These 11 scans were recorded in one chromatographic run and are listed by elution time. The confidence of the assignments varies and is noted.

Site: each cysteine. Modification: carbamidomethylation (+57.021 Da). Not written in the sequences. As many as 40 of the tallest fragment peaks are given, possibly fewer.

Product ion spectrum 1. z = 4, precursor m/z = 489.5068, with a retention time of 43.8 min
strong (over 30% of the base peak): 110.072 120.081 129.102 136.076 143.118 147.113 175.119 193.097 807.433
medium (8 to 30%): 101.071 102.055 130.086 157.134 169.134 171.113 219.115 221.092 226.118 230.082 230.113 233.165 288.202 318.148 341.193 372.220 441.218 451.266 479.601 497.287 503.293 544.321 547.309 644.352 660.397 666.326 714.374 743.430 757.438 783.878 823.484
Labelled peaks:
y1 +R	175.119
y2 +I	288.202
y3 +Y	451.266
y6 +EQV	807.433
y12++	783.878
imm Q	101.071
imm E	102.055
imm H	110.072
imm F	120.081
imm Y	136.076
Ranked matches:
  KFLN[Deamidated]ESYKHEQVYIR (prob. 0.55)

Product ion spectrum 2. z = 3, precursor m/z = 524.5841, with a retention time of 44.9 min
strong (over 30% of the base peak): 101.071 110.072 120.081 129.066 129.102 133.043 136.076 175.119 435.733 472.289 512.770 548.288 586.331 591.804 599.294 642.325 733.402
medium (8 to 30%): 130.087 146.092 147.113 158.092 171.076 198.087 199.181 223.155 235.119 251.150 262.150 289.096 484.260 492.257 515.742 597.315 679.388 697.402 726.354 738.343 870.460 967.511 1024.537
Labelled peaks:
y1 +R	175.119
y2 +S	262.150
y4 +PL	472.289
y5 +N	586.331
y6 +F	733.402
y7 +H	870.460
y7++	435.733
y8 +P	967.511
y8++	484.260
y9 +G	1024.537
y9++	512.770
y10++ +A	548.288
y11++ +S	591.804
y12++ +T	642.325
b2 +AG	129.066
b3 +C	289.096
y1-NH3	158.092
a2	101.071
PH internal	235.119
imm H	110.072
imm F	120.081
imm C(cam)	133.043
Ranked matches:
  AGCTSAGPHFNPLSR (prob. 0.99)

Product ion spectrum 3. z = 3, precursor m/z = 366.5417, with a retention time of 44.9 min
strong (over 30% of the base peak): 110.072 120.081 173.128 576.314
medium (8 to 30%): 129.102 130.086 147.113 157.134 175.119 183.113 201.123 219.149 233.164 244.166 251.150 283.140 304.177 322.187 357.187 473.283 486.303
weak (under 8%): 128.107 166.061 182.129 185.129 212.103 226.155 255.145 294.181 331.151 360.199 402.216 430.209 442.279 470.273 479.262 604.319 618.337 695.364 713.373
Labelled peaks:
y1 +K	147.113
y2 +F	294.181
y3++ +A	183.113
y4 +N	479.262
y5 +P	576.314
y6 +H	713.373
y6++	357.187
b2 +SL	201.123
y1-H2O	129.102
y1-NH3	130.086
a2	173.128
a3	244.166
LA-CO internal	157.134
LA internal	185.129
PN internal	212.103
LH internal	251.150
PNA internal	283.140
ALH internal	322.187
PNAF internal	430.209
imm H	110.072
imm F	120.081
Ranked matches:
  SLALHPNAFK (prob. 0.99)

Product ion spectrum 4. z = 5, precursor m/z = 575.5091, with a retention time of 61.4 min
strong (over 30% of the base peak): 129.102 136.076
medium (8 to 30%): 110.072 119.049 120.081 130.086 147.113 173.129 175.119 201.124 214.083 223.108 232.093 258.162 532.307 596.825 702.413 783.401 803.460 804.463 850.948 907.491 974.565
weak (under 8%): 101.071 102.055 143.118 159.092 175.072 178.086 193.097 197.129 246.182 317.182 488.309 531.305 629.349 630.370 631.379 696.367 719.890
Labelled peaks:
y1 +K	147.113
y2 +V	246.182
y4 +EL	488.309
y10++	629.349
y14++	850.948
y15++ +L	907.491
y1-H2O	129.102
y1-NH3	130.086
a2	223.108
SL-CO internal	173.129
SL internal	201.124
imm Q	101.071
imm E	102.055
imm H	110.072
imm F	120.081
imm Y	136.076
Ranked matches:
  YSLKPNDQILAEDKHKELFDELVK with an M+1 precursor (prob. 0.90)

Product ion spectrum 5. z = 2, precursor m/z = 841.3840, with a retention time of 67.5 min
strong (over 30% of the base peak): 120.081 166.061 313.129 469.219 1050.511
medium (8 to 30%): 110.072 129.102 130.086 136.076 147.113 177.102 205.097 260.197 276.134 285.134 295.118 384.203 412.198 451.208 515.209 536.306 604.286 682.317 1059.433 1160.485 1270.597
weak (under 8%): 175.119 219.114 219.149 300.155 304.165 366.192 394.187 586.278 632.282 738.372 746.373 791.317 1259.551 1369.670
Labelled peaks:
y1 +K	147.113
y6	682.317
y9 +FDD	1059.433
y10 +T	1160.485
y11 +V	1259.551
b2 +GF	205.097
b3 +A	276.134
y1-H2O	129.102
y1-NH3	130.086
a2	177.102
imm H	110.072
imm F	120.081
Ranked matches:
  GFAFVTFDDHD[Dehydrated]SVDK (prob. 0.35)
  GFAFVTFDDHDSVD[Dehydrated]K (prob. 0.35)
  GFAFVTFDDHDS[Dehydrated]VDK (prob. 0.05)
The doubt is over which residue is modified.

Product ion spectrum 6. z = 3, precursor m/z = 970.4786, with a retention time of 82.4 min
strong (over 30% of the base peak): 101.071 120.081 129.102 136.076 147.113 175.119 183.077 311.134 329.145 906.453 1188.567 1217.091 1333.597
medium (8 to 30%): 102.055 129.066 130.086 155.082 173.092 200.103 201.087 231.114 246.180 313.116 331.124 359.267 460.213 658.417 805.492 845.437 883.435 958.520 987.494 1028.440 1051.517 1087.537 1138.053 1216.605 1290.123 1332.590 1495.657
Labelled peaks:
y1 +K	147.113
y2 +V	246.180
y3 +I	359.267
y6 +GIE	658.417
y7 +F	805.492
y16++	987.494
y18++ +AE	1087.537
y19++ +T	1138.053
y20++ +T	1188.567
y21++ +G	1217.091
b2 +EA	201.087
b3 +Q	329.145
y1-H2O	129.102
y1-NH3	130.086
b2-H2O	183.077
b3-H2O	311.134
a1	102.055
a2	173.092
AQ internal	200.103
imm Q	101.071
imm F	120.081
imm Y	136.076
Ranked matches:
  EAQFGTTAEIYAYREEQ[Deamidated]DFGIEIVK with an M+1 precursor (prob. 0.70)
  EAQFGTTAEIYAYREEQDFGIEIVK with an M+2 precursor (prob. 0.20)
Either deamidation, or the instrument picked a heavier isotope.

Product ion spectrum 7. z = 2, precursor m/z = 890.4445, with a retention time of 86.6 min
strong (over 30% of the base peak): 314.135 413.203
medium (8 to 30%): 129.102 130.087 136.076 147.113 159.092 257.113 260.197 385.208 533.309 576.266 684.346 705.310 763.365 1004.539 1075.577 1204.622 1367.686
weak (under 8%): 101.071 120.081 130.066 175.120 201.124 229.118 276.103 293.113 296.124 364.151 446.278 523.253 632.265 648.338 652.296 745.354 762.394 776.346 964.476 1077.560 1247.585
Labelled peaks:
y1 +K	147.113
y2 +L	260.197
y3 +W	446.278
y4 +S	533.309
y5 +D	648.338
y6 +D	763.365
y8 +LK	1004.539
y9 +A	1075.577
y10 +E	1204.622
y11 +Y	1367.686
y11++	684.346
y13++ +GV	762.394
b2 +[Formyl]-EV	257.113
b3 +G	314.135
b4 +V	413.203
b5 +Y	576.266
b6 +E	705.310
b7 +A	776.346
b11	1247.585
y1-H2O	129.102
y1-NH3	130.087
y6-H2O	745.354
b3-H2O	296.124
a2	229.118
a4	385.208
YE internal	293.113
YEA internal	364.151
imm Y	136.076
imm W	159.092
Ranked matches:
  [Formyl]-EVGVYEALKDDSWLK (prob. 0.90)

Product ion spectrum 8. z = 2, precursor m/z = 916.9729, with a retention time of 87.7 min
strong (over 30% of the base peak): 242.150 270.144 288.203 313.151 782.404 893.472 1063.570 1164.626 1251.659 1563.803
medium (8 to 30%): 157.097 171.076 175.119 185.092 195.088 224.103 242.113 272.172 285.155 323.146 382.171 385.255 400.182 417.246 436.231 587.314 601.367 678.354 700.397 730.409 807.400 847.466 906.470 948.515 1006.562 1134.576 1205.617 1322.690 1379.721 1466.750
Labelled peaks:
y1 +R	175.119
y2 +L	288.203
y3 +E	417.246
y5 +AL	601.367
y6 +E	730.409
y7 +Y	893.472
y8 +I	1006.562
y9 +G	1063.570
y10 +T	1164.626
y11 +S	1251.659
y12 +A	1322.690
y13 +G	1379.721
y14 +S	1466.750
y15 +P	1563.803
y15++	782.404
b2 +[Formyl]-AA	171.076
b3 +V	270.144
a3	242.150
PS-CO internal	157.097
PS internal	185.092
PSG-H2O internal	224.103
PSG internal	242.113
PSGA internal	313.151
PSGAS internal	400.182
Ranked matches:
  [Formyl]-AAVPSGASTGIYEALELR (prob. 0.80)

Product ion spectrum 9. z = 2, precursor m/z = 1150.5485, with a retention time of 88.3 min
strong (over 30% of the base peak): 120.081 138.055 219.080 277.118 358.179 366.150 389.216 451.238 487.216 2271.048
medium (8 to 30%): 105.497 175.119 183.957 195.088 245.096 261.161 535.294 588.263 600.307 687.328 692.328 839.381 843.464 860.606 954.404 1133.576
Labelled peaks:
y3 +NQK	389.216
y6 +STN[Deamidated]	692.328
y7 +F	839.381
y8 +D	954.404
b2 +AM[Oxidation]	219.080
b3 +F	366.150
y4-NH3	487.216
y5-NH3	588.263
b6-NH3	687.328
FL internal	261.161
imm F	120.081
Ranked matches:
  AM[Oxidation]FLQPDLDSLVDFSTN[Deamidated]NQK (prob. 0.80)

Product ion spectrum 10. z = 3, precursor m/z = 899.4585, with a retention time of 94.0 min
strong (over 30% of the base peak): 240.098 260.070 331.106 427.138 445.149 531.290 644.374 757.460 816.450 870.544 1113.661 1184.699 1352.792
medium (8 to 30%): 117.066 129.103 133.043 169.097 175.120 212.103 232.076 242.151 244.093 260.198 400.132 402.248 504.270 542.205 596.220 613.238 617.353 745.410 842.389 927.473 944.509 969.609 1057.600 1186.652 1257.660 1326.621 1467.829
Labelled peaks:
y2 +LK	260.198
y4 +DE	504.270
y5 +I	617.353
y6 +Q	745.410
y7 +A	816.450
y8 +Q	944.509
y9 +L	1057.600
y10 +E	1186.652
y11 +A	1257.660
b8	842.389
b12	1326.621
y1-H2O	129.103
y8-NH3	927.473
Ranked matches:
  KLD[Dehydrated]GETTDLQDQIAELQAQIDELK (prob. 0.15)
  KLDGETTD[Dehydrated]LQDQIAELQAQIDELK (prob. 0.15)
The doubt is over which residue is modified.

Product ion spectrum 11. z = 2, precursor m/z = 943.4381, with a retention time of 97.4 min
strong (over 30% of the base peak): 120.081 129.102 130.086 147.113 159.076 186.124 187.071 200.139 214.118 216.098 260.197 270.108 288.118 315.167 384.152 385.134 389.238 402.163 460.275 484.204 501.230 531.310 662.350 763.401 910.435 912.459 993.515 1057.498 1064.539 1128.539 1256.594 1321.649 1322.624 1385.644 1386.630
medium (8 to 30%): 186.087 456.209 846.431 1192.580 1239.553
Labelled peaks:
y1 +K	147.113
y2 +I	260.197
y3 +E	389.238
y4 +A	460.275
y5 +A	531.310
y6 +M	662.350
y7 +T	763.401
y8 +M[Oxidation]	910.435
y9 +F	1057.498
y10 +A	1128.539
y11 +Q	1256.594
y12 +E	1385.644
b2 +N[Deamidated]A	187.071
b3 +T	288.118
b4 +N	402.163
b5 +V	501.230
y1-H2O	129.102
y1-NH3	130.086
y8-CH4SO	846.431
y10-CH4SO	1064.539
y12-CH4SO	1321.649
b3-H2O	270.108
b4-H2O	384.152
b4-NH3	385.134
b5-NH3	484.204
a2	159.076
NV-CO internal	186.124
NV internal	214.118
TN internal	216.098
TNV internal	315.167
imm F	120.081
Ranked matches:
  N[Deamidated]ATNVEQAFM[Oxidation]TMAAEIK (prob. 0.95)

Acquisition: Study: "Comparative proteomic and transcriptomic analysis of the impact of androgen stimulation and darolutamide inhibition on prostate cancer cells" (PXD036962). The sample derives from Homo sapiens. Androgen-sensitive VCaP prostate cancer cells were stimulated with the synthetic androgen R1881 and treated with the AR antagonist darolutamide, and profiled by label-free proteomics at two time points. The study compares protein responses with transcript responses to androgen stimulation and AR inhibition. Sample details: strain: VCaP; material: prostate cancer cell line. The protease used was trypsin. Instrument: Q Exactive Plus (fragmentation by HCD).